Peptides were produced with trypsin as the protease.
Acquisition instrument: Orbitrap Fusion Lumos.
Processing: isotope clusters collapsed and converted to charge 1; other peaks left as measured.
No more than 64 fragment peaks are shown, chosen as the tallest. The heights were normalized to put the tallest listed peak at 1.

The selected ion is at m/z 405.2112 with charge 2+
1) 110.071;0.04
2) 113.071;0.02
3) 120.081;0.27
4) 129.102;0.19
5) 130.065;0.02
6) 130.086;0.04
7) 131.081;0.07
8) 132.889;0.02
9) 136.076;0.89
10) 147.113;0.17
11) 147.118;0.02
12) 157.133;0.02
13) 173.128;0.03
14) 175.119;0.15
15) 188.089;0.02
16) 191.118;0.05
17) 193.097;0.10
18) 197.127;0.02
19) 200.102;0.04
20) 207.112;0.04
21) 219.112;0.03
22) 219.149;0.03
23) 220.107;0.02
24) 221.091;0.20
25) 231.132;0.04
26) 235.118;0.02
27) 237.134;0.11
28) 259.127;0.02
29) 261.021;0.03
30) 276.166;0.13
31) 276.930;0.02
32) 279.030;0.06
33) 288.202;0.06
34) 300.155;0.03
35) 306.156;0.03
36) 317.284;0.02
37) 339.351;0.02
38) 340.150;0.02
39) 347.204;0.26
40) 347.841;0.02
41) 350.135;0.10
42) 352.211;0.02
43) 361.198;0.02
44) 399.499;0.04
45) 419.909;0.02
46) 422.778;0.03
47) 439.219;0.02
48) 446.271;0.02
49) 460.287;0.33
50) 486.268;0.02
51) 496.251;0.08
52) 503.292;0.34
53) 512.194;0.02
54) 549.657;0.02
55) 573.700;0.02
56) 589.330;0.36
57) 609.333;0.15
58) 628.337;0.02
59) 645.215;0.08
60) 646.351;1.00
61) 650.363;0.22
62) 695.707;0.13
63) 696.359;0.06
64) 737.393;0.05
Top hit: YGEIATR - 0.99
Monoisotopic mass: 808.4079 Da; Intensity explained: 54%; Neutral mass: 808.408 Da; Order taken from the database: none
Peaks accounted for:
646.351 y6
136.076 immonium Y
589.330 y5
460.287 y4
347.204 y3
221.091 b2
175.119 y1
276.166 y2
193.097 a2
350.135 b3
300.155 int(GEI)
628.337 y6-H2O